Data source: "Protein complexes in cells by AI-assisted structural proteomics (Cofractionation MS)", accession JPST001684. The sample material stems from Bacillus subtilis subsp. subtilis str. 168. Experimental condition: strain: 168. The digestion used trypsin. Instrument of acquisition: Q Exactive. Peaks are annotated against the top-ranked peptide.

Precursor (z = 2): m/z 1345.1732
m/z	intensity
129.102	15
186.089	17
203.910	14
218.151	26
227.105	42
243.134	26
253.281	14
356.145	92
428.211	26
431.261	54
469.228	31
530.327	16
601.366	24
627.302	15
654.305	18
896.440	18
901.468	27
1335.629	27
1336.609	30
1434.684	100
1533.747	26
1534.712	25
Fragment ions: [(218.151, "y2 +AK"), (431.261, "y4 +NV"), (530.327, "y5 +V"), (601.366, "y6 +A"), (901.468, "y9 +GQD"), (1335.629, "y13"), (1434.684, "y14 +V"), (1533.747, "y15 +V"), (243.134, "b2 +EI"), (428.211, "b4 +AN"), (654.305, "b6 +PE"), (896.440, "b8 +EI"), (129.102, "y1-18"), (186.089, "AN internal"), (356.145, "PEE internal"), (469.228, "PEEI internal")]
Proposed sequence: EIANPEEIFLVVDSMTGQDAVNVAK (99%)
Elemental formula: C117H189N29O41S | Theoretical neutral mass: 2688.3316 Da | Precursor error: +0.1 ppm | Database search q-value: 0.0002 | Protein: Signal recognition particle protein (ffh, P37105) | Residues: 211-235 | Organism: Bacillus subtilis | Residues the ladder does not order: E1-I2, A3-N4, P5-E6, E7-I8, F9-L10, D13-T16, G17-D19, N22-V23, A24-K25